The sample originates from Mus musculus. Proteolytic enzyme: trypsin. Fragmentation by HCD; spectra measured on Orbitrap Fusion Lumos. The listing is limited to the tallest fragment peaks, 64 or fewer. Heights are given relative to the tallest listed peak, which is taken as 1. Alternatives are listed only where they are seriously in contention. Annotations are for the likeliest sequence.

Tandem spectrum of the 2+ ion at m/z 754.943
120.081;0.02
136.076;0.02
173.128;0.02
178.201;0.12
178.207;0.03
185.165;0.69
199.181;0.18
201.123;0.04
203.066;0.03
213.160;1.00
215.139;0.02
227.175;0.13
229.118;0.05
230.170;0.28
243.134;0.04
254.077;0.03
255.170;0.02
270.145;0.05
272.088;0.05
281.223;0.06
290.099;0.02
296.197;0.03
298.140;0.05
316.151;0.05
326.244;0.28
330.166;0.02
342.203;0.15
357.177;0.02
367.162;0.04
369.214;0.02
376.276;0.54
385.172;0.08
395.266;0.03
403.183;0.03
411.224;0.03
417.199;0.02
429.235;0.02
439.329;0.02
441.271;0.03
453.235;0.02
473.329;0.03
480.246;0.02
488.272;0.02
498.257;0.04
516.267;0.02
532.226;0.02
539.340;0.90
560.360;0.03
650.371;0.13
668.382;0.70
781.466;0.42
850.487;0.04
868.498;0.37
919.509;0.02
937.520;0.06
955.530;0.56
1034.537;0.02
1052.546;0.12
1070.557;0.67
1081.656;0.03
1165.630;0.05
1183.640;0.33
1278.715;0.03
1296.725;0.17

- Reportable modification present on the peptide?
  Reportable modification: yes; a TMT 6/10/11-plex tag on K11.

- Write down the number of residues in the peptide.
  It contains 11 residues.

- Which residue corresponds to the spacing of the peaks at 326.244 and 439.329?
  Peak-to-peak difference 113.085; matches leucine or isoleucine (L/I), residue mass 113.084.

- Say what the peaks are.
  376.276 y1 +K[TMT6plex], 539.340 y2 +Y, 668.382 y3 +E, 781.466 y4 +L, 868.498 y5 +S, 955.530 y6 +S, 1070.557 y7 +D, 1183.640 y8 +L, 1296.725 y9 +L, 213.160 b2 +IV, 326.244 b3 +L, 439.329 b4 +L, 650.371 y3-18, 850.487 y5-18, 937.520 y6-18, 1052.546 y7-18, 1165.630 y8-18, 1278.715 y9-18, 185.165 a2, 173.128 int(SL-28), 199.181 int(LL-28), 201.123 int(SL), 203.066 int(DS), 215.139 int(LE-28), 227.175 int(LL), 229.118 int(LD), 243.134 int(LE), 272.088 int(DSS-18), 290.099 int(DSS), 298.140 int(LDS-18), 316.151 int(LDS), 330.166 int(SLE), 342.203 int(LLD), 403.183 int(LDSS), 417.199 int(SSLE), 429.235 int(LLDS), 441.271 int(VLLD), 136.076 Y immonium, 230.170 intact tag

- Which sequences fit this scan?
  * IVLLDSSLEYK[TMT6plex] [confident]

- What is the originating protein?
  T-complex protein 1 subunit gamma (Cct3, P80318), residues 238 to 248.